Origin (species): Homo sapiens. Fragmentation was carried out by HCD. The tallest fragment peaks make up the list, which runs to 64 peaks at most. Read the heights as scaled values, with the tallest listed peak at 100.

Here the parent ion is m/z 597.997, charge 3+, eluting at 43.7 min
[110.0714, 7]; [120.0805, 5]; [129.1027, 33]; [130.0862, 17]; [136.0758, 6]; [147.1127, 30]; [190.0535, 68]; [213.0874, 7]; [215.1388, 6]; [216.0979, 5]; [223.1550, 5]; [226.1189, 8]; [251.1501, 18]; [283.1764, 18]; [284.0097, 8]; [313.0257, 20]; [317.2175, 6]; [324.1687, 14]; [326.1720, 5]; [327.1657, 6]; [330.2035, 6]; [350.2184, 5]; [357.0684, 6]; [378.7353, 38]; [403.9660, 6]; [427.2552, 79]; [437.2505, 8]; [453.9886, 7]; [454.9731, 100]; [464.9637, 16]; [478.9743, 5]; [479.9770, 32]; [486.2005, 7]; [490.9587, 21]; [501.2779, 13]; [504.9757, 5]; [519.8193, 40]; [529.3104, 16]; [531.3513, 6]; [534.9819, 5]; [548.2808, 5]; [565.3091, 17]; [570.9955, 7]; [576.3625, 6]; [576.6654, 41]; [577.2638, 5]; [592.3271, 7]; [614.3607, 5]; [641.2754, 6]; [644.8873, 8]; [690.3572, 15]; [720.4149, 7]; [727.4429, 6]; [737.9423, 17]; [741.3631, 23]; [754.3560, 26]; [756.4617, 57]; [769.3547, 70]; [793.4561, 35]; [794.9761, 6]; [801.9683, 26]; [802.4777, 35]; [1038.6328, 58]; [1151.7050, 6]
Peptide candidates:
1. (ac)-M(ox)QSVHLPGKPQTLAVK	99%
Modified residues: acetylation on the N-terminus and oxidation on M1 | Chemical formula: C79H134N22O23S | Calculated mass: 1790.9713 Da | Bond coverage: 10 of 15 | Source protein: Polyhomeotic-like protein 1 (PHC1, P78364) | Protein's organism: Homo sapiens | Neutral mass: 1790.969 Da | Order taken from the database: S3-V4, P7-K9, T12-L13, A14-V15
Identified fragments: 147.1127 y(1) +K, 317.2175 y(3) +AV, 531.3513 y(5) +TL, 330.2035 y(6) 2+ +Q, 756.4617 y(7) +P, 378.7353 y(7) 2+, 1038.6328 y(10) +PGK, 519.8193 y(10) 2+, 1151.7050 y(11) +L, 576.3625 y(11) 2+, 644.8873 y(12) 2+ +H, 737.9423 y(14) 2+ +SV, 801.9683 y(15) 2+ +Q, 534.9819 y(15) 3+, 190.0535 b(1) +(ac)-M(ox), 641.2754 b(5), 754.3560 b(6) +L, 129.1027 y(1)-H2O, 130.0862 y(1)-NH3, 793.4561 y(15)-NH3 2+, 486.2005 b(4)-H2O, 690.3572 b(6)-CH4SO, 576.6654 parent-CH4SO 3+, 592.3271 parent-NH3 3+, 283.1764 internal PGK, 324.1687 internal SVH, 327.1657 internal PQT, 350.2184 internal VHL, 437.2505 internal SVHL, 110.0714 immonium H